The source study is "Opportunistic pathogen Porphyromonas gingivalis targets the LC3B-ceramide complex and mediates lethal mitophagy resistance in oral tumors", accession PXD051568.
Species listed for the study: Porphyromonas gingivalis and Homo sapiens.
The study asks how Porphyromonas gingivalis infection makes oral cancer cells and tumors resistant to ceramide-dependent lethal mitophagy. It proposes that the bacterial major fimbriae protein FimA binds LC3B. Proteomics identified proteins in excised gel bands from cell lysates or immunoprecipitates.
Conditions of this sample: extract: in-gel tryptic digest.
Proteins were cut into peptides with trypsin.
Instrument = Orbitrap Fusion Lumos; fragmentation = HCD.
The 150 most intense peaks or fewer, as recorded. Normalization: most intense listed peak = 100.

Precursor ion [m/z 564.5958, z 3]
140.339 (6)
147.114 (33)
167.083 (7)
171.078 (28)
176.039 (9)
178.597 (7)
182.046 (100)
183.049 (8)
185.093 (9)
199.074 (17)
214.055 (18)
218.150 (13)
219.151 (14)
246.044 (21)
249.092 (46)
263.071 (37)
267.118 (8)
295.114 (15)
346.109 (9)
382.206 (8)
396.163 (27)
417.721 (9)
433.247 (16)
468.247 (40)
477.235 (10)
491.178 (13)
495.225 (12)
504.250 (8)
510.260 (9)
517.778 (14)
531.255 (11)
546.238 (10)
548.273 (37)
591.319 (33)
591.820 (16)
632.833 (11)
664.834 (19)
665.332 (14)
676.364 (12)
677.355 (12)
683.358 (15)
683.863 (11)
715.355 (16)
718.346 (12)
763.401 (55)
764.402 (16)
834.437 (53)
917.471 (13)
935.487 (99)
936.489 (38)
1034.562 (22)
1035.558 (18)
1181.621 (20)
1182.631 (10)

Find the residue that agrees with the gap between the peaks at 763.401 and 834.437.
With a residue mass of 71.037, alanine (A) matches the gap of 71.036.

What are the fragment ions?
147.11 -> y1, 199.07 -> b2-CH4SO, 218.15 -> y2, 249.09 -> int(M[Oxidation]T), 263.07 -> b2, 267.12 -> int(M[Oxidation]F-CO), 295.11 -> int(M[Oxidation]F), 346.11 -> b3-H2O, 382.21 -> y7^2, 396.16 -> int(TM[Oxidation]F), 417.72 -> y8^2, 433.25 -> y4, 468.25 -> y9^2, 517.78 -> y10^2, 531.26 -> y5-NH3, 548.27 -> y5, 591.32 -> y11^2, 591.82 -> y11^2+i, 632.83 -> y12-CH4SO^2, 664.83 -> y12^2, 665.33 -> y12^2+i, 676.36 -> y6, 683.36 -> y13-CH4SO^2, 683.86 -> y13-CH4SO^2+i, 715.36 -> y13^2, 763.40 -> y7, 764.40 -> y7+i, 834.44 -> y8, 917.47 -> y9-H2O, 935.49 -> y9, 936.49 -> y9+i, 1034.56 -> y10, 1035.56 -> y10+i, 1181.62 -> y11, 1182.63 -> y11+i

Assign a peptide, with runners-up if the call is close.
DM[Oxidation]TM[Oxidation]FVTASKDNTAK 99%

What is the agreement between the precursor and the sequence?
Theoretical m/z = 564.5920, thus error = +6.7 ppm.

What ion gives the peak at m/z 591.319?
The ion observed at m/z 591.319 is y11^2. It represents the last 11 residues (FVTASKDNTAK), charge 2+.